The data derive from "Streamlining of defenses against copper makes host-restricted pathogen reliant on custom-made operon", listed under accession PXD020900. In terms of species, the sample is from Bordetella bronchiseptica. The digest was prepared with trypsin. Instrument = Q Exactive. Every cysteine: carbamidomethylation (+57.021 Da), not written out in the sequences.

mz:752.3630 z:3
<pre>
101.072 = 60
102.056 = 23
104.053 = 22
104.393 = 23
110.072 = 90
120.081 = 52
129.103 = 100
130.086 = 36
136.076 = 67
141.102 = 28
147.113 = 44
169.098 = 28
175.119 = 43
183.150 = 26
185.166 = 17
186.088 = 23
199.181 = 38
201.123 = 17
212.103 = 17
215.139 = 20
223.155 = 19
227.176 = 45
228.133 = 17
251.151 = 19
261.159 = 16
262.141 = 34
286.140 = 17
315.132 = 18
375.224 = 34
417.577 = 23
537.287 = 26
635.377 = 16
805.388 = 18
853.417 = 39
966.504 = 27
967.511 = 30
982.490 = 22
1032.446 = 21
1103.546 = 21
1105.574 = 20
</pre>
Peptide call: KFIHDM(ox)DEIQSMEFILDK [probable]
Monoisotopic mass: 2254.0650 Da | Intensity explained: 44% | Protein match: Transcription termination factor Rho (rho, A0ABR4RBF0) | Protein's organism: Bordetella bronchiseptica | Order taken from the database: K1-E8, I9-Q10, S11-E13, F14-I15
Annotated peaks: 129.103 y1-H2O, 110.072 Imm-H, 101.072 Imm-Q, 120.081 Imm-F, 147.113 y1, 130.086 y1-NH3, 375.224 y3, 262.141 y2, 102.056 Imm-E, 104.053 Imm-M, 982.490 y8, 1032.446 b8, 635.377 y5